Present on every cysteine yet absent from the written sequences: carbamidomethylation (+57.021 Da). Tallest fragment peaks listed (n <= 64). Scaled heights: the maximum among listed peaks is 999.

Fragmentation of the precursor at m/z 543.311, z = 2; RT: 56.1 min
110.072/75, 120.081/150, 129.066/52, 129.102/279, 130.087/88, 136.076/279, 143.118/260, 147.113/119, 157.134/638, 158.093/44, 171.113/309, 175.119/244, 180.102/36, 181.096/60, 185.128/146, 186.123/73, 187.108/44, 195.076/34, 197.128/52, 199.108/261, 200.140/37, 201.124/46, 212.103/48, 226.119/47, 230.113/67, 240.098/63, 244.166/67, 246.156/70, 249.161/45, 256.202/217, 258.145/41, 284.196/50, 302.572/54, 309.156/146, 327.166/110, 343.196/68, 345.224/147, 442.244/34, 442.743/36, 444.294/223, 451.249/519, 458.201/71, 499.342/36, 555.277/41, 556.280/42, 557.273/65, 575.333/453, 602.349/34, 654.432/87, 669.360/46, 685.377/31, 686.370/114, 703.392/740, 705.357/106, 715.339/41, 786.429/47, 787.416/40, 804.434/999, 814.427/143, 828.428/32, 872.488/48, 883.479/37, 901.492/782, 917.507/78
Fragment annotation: 175.119 = y1 +R; 246.156 = y2 +A; 345.224 = y3 +V; 444.294 = y4 +V; 575.333 = y5 +M; 703.392 = y6 +Q; 804.434 = y7 +T; 901.492 = y8 +P; 451.249 = y8++; 185.128 = b2 +AI; 158.093 = y1-NH3; 686.370 = y6-NH3; 786.429 = y7-H2O; 787.416 = y7-NH3; 883.479 = y8-H2O; 442.244 = y8-H2O++; 157.134 = a2; 143.118 = VA-CO internal; 171.113 = VA internal; 181.096 = PT-H2O internal; 199.108 = PT internal; 212.103 = TQ-H2O internal; 230.113 = TQ internal; 309.156 = PTQ-H2O internal; 327.166 = PTQ internal; 557.273 = PTQMV internal; 442.743 = y8-H2O++ 13C
Candidate: AIPTQMVVAR
Posterior probability: 99%
PTMs: none | Calculated mass: 1084.6063 Da | Bond coverage: 8 of 9 | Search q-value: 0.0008 | Measured neutral mass: 1084.607 Da | Stretches of unproven order: A1-I2

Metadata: The sample under study is from Tenebrio molitor. Conditions of this sample: material: ovary; time: 1 days post-eclosion. Digestion was done with trypsin. MS/MS on Q Exactive HF, fragmentation by HCD.